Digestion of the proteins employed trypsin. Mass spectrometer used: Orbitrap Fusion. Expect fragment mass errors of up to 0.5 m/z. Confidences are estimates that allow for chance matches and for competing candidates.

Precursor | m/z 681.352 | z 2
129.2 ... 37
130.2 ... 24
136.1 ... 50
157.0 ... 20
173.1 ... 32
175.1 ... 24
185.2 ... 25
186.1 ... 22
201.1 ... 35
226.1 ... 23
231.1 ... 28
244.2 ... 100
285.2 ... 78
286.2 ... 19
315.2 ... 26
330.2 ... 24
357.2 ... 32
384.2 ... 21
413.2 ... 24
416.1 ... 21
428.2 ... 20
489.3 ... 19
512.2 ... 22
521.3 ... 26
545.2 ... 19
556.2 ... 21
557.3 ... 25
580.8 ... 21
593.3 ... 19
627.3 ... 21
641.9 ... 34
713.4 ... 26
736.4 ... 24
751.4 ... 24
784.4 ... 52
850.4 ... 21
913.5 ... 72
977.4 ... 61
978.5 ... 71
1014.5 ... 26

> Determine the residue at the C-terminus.
Lysine, written K.

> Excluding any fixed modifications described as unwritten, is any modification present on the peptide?
No, nothing to report.

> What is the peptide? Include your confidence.
EAFTEADQILPK, probability 0.99

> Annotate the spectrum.
y2 +PK = 244.2, y3 +L = 357.2, y6 +DQI = 713.4, y7 +A = 784.4, y8 +E = 913.5, y9 +T = 1014.5, b2 +EA = 201.1, y2-H2O = 226.1, b3-H2O = 330.2, a2 = 173.1

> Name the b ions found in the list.
b2.

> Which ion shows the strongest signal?
m/z 244.2, ion y2, the last 2 residues (PK), charge 1+.

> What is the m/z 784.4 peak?
For m/z 784.4, the assignment is y7: the last 7 residues (ADQILPK), charge 1+.

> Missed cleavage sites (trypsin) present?
None present.